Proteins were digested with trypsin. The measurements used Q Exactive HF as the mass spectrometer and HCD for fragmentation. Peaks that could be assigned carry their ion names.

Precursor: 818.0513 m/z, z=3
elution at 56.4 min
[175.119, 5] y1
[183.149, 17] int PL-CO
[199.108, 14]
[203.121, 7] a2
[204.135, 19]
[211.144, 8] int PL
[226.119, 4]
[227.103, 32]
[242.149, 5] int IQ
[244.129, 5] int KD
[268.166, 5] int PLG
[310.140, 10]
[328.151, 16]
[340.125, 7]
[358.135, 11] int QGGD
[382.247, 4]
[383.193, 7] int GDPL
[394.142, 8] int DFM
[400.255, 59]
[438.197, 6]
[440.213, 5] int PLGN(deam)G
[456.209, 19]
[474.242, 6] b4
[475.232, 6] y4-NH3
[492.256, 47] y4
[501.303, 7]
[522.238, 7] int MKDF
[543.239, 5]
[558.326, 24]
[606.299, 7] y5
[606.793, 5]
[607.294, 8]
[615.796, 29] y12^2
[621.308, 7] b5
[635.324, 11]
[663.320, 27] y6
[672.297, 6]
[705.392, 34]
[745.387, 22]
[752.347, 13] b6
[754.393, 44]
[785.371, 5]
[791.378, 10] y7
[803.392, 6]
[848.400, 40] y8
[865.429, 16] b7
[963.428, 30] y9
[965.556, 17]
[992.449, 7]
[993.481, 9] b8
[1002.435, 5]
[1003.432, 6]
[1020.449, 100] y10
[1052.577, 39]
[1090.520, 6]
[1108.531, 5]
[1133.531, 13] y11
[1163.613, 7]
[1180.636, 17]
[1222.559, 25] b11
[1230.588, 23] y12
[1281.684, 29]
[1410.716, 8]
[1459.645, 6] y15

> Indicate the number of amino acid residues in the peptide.
23 residues long.

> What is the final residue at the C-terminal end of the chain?
Arginine, symbol R.

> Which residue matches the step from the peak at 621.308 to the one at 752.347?
The gap comes to 131.039. The residue that fits is methionine (M), residue mass 131.040.

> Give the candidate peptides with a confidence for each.
* VMKDFMIQGGDPLGN(deam)GQGNPGYR - 99%

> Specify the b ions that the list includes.
b4, b5, b6, b7, b8 and b11.

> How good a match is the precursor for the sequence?
Compared with the calculated m/z (818.0510), the error amounts to +0.4 ppm.

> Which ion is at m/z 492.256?
That's y4 at m/z 492.256, in other words the last 4 residues (PGYR), charge 1+.

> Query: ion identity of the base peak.
Ion y10 is the peak at m/z 1020.449: the last 10 residues (GNGQGNPGYR), charge 1+.